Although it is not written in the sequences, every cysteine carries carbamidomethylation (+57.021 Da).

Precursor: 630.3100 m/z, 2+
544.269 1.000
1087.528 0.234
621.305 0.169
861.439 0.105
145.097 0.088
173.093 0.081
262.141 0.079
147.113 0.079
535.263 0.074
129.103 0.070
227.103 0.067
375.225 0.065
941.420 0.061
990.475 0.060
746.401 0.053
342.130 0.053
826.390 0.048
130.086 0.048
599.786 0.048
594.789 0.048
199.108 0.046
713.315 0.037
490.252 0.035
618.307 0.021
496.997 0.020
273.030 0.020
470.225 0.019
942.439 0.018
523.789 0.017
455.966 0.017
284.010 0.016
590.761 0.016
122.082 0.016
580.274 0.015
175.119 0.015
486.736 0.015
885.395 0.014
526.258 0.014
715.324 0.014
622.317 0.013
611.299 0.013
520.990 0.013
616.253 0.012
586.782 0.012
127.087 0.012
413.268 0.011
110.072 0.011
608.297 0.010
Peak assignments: y1-H2O 129.103, y1-NH3 130.086, a2 145.097, y1 147.113, b2 173.093, internal-TP 199.108, internal-PE 227.103, y2 262.141, internal-PED 342.130, y3 375.225, internal-PEDK 470.225, y8-H2O 2+ 486.736, y4 490.252, y9-H2O 2+ 535.263, y9 2+ 544.269, y10 2+ 594.789, y5 618.307, p-H2O 2+ 621.305, internal-PEDKQD 713.315, y6 746.401, y7 861.439, b8 885.395, y8 990.475, y9 1087.528
Sequence: ATPEDKQDIDK
Chance of being right: 0.99
PTMs: none
Monoisotopic mass: 1258.6041 Da
Mass error: +1.1 ppm
Explained intensity: 85%
From protein: Septin-5 (SEPTIN5, Q99719)
Measured neutral mass: 1258.605 Da
Order not fixed by the main ion series: none

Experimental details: Sample from Homo sapiens. Fragmented using HCD.